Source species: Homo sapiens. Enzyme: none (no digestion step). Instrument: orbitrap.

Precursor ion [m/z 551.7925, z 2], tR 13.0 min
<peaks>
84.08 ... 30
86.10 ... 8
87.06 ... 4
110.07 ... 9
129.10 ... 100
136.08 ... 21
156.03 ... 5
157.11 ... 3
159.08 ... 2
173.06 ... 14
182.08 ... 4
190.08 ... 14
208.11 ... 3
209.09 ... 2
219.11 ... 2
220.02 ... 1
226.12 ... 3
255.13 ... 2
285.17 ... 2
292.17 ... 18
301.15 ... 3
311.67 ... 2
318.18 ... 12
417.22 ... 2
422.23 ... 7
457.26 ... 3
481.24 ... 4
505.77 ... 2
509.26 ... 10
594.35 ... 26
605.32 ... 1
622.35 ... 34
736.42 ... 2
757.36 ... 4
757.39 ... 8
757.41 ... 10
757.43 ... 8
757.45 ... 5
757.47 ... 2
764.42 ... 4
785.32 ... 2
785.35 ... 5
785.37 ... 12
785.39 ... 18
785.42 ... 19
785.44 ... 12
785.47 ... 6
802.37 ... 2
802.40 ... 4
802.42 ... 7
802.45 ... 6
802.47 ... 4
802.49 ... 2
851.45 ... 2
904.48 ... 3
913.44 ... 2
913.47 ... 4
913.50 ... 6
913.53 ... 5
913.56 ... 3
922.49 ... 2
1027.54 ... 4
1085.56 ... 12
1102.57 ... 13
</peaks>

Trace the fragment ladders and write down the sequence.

The neutral mass of the precursor (m/z 551.7925, 2+) is 1101.570 Da.

y series read C-terminus first; origin at water plus a proton (19.018):
y2 190.08: +171.06 = possibly G + N
y3 318.18: +128.10 = K
y4 481.24: +163.06 = Y
The last y ion falls 621.34 short of MH+, which corresponds to a stretch of undetermined residues

Starting from a proton (1.007), the b series reads from the N-terminus:
b2 285.17: +284.16 = possibly Q + R
b3 422.23: +137.06 = H
b4 509.26: +87.03 = S
b5 622.35: +113.09 = L/I
b6 785.39: +163.04 = Y
b7 913.50: +128.11 = K
b8 1027.54: +114.04 = N
MH+ - H2O - last b ion: 57.03 = G

So far the sequence reads [284.16 Da]HSLYKNG, with masses in place of the unread parts. L is written for L/I.

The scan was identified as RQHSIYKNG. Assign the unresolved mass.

284.16: RQ, 284.160 by calculation
Whole peptide: calculated 1101.568 Da, measured 1101.570.

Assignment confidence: confident, 99%
Identified fragments: y(2) (190.08); y(3) (318.18); y(4) (481.24); b(2) (285.17); b(3) (422.23); b(4) (509.26); b(4)++ (255.13); b(5) (622.35); b(5)++ (311.67); b(6) (785.39); b(7) (913.50); b(7)++ (457.26); b(8) (1027.54); y(2)-NH3 (173.06); y(3)-NH3 (301.15); b(5)-NH3 (605.32); b(8)-NH3++ (505.77); a(5) (594.35); a(6) (757.41); prec (1102.57); K-NH3 immonium (84.08); L/I immonium (86.10); N immonium (87.06); H immonium (110.07); Y immonium (136.08)